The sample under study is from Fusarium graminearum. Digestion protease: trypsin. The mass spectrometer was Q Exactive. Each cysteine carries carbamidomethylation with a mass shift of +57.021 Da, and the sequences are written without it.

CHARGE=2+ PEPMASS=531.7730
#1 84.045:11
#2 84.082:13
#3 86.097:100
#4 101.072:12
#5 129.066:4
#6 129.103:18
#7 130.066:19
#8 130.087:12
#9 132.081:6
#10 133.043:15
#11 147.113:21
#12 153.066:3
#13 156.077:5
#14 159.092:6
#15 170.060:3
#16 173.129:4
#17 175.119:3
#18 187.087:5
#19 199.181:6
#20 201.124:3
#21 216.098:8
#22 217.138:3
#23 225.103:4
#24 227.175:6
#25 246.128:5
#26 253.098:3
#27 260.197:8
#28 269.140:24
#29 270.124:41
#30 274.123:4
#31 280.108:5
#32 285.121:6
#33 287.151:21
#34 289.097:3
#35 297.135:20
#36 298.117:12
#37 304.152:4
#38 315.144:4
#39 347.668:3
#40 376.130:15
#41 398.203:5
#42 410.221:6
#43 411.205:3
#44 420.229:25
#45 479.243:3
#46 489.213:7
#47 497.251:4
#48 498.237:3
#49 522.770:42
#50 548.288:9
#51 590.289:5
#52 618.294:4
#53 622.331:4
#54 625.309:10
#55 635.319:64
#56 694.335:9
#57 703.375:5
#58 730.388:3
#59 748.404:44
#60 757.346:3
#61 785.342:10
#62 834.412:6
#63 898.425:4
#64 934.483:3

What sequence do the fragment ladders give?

Since the precursor at m/z 531.7730 has charge 2+, its neutral mass is 1061.531 Da.

y ladder (C-terminus first), start = water + proton (19.018):
y1 147.113: +128.095 = K
y2 260.197: +113.084 = L/I
y3 420.229: +160.032 = C(+57.02)
y4 548.288: +128.059 = Q
y5 635.319: +87.031 = S
y6 748.404: +113.085 = L/I
y7 934.483: +186.079 = W
Last y ion to whole peptide (MH+): 128.06 = Q

QWLSQCLK matches; calculated mass 1061.533 Da. These steps cannot tell L from I.

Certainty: secure, 99%
Fragment assignments: 147.11 (y1), 260.20 (y2), 420.23 (y3), 548.29 (y4), 635.32 (y5), 748.40 (y6), 934.48 (y7), 315.14 (b2), 129.10 (y1-H2O), 130.09 (y1-NH3), 618.29 (y5-NH3), 730.39 (y6-H2O), 297.14 (b2-H2O), 298.12 (b2-NH3), 410.22 (b3-H2O), 411.21 (b3-NH3), 497.25 (b4-H2O), 498.24 (b4-NH3), 625.31 (b5-H2O), 785.34 (b6-H2O), 898.43 (b7-H2O), 101.07 (a1), 287.15 (a2), 522.77 (prec-H2O++), 173.13 (LS-CO internal), 201.12 (LS internal), 216.10 (SQ internal), 246.13 (CL-CO internal), 274.12 (CL internal), 289.10 (QC internal), 376.13 (SQC internal), 489.21 (LSQC internal), 84.05 (imm(Q-NH3)), 84.08 (imm(K-NH3)), 86.10 (imm(L/I)), 133.04 (imm(C(cam))), 159.09 (imm(W))